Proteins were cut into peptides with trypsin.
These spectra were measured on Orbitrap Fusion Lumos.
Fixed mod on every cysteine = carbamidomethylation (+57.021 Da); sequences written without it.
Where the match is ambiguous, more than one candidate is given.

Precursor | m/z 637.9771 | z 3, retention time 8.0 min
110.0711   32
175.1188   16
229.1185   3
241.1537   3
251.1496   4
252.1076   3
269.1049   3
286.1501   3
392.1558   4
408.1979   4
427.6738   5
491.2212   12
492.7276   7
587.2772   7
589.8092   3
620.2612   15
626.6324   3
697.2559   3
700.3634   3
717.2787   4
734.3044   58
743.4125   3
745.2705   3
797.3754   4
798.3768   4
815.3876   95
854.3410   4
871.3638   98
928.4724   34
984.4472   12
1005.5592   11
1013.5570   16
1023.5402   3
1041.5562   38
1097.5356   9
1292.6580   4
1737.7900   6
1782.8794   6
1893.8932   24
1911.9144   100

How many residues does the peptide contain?
16 residues in total.

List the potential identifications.
ERETALDILHNENSDR, very strong

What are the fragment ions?
imm. H (110.0711), y1 (175.1188), int. LD (229.1185), int. LH (251.1496), int. HN (252.1076), b2 (286.1501), b7++ (408.1979), y7-NH3++ (427.6738), y4 (491.2212), y8++ (492.7276), b5 (587.2772), b10++ (589.8092), y5 (620.2612), b6 (700.3634), y6-NH3 (717.2787), y6 (734.3044), b7-H2O (797.3754), b7-H2O 13C (798.3768), b7 (815.3876), y7-NH3 (854.3410), y7 (871.3638), b8 (928.4724), y8 (984.4472), a9 (1013.5570), b9-H2O (1023.5402), b9 (1041.5562), y9 (1097.5356), b11 (1292.6580), b15 (1737.7900), y15 (1782.8794), prec (1911.9144)